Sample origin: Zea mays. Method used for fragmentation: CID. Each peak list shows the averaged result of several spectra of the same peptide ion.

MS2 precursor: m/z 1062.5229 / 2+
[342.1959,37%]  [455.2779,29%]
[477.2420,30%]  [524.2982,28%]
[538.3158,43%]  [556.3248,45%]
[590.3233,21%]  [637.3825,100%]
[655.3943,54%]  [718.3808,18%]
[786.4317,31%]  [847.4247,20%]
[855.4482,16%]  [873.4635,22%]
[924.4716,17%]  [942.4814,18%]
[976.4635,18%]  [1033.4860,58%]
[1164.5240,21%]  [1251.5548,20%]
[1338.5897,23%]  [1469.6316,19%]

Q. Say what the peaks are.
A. 477.2420 y4+, 590.3233 y5+ +I, 718.3808 y6+ +Q, 847.4247 y7+ +E, 976.4635 y8+ +E, 1033.4860 y9+ +G, 1164.5240 y10+ +M, 1251.5548 y11+ +S, 1338.5897 y12+ +S, 1469.6316 y13+ +M, 342.1959 b3+ +DLL, 455.2779 b4+ +L, 556.3248 b5+ +T, 655.3943 b6+ +V, 786.4317 b7+ +M, 873.4635 b8+ +S, 538.3158 b5-H2O+, 637.3825 b6-H2O+, 855.4482 b8-H2O+, 942.4814 b9-H2O+

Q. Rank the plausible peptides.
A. DLLLTVMSSMGEEQIC(+57.02)AVK - 99%

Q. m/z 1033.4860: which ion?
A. m/z 1033.4860 is identified as y9+, representing the last 9 residues (GEEQICAVK), charge 1+.

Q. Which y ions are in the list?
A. y4, y5, y6, y7, y8, y9, y10, y11, y12 and y13.

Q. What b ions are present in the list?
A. b3, b4, b5, b6, b7 and b8.

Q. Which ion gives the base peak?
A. m/z 637.3825 is due to b6-H2O+, that is, the first 6 residues (DLLLTV), charge 1+ after loss of water.